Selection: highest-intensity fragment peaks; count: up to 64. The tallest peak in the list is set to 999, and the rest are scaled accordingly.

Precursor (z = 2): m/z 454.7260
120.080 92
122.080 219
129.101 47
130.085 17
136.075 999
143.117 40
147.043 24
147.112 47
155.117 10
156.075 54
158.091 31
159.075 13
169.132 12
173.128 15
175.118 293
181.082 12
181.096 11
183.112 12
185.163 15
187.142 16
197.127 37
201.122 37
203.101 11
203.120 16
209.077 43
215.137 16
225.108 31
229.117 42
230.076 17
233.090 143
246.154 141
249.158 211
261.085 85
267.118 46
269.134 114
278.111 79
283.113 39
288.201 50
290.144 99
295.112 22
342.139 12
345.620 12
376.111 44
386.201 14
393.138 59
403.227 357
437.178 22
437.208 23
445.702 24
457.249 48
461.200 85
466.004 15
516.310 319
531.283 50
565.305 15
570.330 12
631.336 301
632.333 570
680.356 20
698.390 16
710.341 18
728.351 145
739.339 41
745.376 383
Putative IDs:
1. YNDLLDR	0.99
Chemical formula: C39H61N11O14; Calculated mass: 907.4399 Da; Explained intensity: 56%; Bond coverage: 6 of 6; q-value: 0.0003; Measured neutral mass: 907.437 Da; Residues whose order the peaks leave open: none
Fragment matches: 136.075 -> imm Y, 745.376 -> y6, 403.227 -> y3, 516.310 -> y4, 631.336 -> y5, 175.118 -> y1, 728.351 -> y6-NH3, 290.144 -> y2, 261.085 -> b2-NH3, 278.111 -> b2, 393.138 -> b3, 376.111 -> b3-NH3, 229.117 -> int. DL, 201.122 -> int. DL-CO, 158.091 -> y1-NH3, 230.076 -> int. ND, 386.201 -> y3-NH3

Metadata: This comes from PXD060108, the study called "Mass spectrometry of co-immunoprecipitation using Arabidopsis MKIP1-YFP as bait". Sample from Arabidopsis thaliana. Conditions of this sample: strain: Col-0; extract: anti-YFP co-immunoprecipitate. The proteins underwent trypsin digestion. The measurements were made on Q Exactive. Fragment peaks have been charge-reduced to 1+ wherever their charge could be determined.